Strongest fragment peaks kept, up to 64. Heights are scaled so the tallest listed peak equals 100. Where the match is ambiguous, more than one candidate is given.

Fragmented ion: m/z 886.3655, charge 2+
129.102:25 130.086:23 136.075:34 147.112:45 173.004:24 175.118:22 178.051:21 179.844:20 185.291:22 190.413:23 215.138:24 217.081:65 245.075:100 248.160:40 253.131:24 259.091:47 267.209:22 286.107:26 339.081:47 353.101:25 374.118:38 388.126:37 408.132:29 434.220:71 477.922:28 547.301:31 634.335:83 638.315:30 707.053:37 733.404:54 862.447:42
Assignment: DEEEEM(ox)MEVSLDATK, 70%; DEEEEMM(ox)EVSLDATK, 30%
Source protein: Tenascin-R (TNR, Q92752) | Location: 812-826 | Organism: Homo sapiens | Precursor neutral mass: 1770.716 Da
Marked peaks (top candidate): 129.102 y(1)-H2O; 130.086 y(1)-NH3; 147.112 y(1); 217.081 a(2); 245.075 b(2); 248.160 y(2); 259.091 internal EE; 374.118 b(3); 434.220 y(4); 547.301 y(5); 634.335 y(6); 733.404 y(7); 862.447 y(8)

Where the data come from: The analysed material came from Homo sapiens. Sample details: material: brain-derived extracellular vesicles (prefrontal cortex, post-mortem); clinical group: non-demented control; extract: enriched-small extracellular vesicles; brain dissociation enzyme: collagenase. The digest was prepared with trypsin. The fragmentation method was HCD, and the measurements were made on Q Exactive.